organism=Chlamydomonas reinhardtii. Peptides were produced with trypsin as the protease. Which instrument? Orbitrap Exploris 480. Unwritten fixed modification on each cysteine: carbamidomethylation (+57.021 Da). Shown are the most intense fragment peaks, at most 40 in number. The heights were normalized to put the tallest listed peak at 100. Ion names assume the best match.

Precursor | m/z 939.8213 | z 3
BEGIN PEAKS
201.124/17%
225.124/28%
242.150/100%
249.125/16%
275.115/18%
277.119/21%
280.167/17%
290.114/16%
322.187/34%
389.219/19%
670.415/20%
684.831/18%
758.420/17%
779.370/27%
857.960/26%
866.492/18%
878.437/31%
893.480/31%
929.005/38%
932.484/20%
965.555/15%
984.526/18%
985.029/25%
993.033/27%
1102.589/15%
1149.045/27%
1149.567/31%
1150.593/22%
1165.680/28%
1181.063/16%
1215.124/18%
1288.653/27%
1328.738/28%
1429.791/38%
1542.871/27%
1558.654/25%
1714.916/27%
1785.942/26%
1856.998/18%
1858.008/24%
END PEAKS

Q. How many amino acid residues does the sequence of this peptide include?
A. The peptide has 25 residues.

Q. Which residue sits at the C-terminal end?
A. Lysine [K].

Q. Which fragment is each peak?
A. 242.15 b2, 1429.79 y12, 929.01 y17^2, 893.48 y16^2, 1165.68 y10, 225.12 b2-17, 1328.74 y11, 1714.92 y15, 1288.65 y23^2, 1542.87 y13, 993.03 y18^2, 1785.94 y16, 857.96 y15^2, 985.03 y18-17^2 isotope, 1858.01 y17 isotope, 1150.59 y21^2, 277.12 int(FE), 389.22 b3, 866.49 y7, 984.53 y18-17^2, 1857.00 y17, 1215.12 y22^2, 201.12 int(SI), 249.13 int(FE-28), 965.56 y8

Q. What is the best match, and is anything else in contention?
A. LQFESDLQAAGDITYSIVRPTAFFK [99%]

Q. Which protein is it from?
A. Divinyl chlorophyllide a 8-vinyl-reductase, chloroplastic (CHLRE_01g042800v5, A8HMQ3), residues 219 to 243.

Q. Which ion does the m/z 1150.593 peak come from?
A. m/z: 1150.593 | Ion: y21^2 | Description: the last 21 residues (SDLQAAGDITYSIVRPTAFFK), charge 2+

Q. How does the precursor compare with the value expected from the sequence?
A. The theoretical m/z is 939.8201, which gives an error of +1.3 ppm.

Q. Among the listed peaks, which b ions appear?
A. b2 and b3.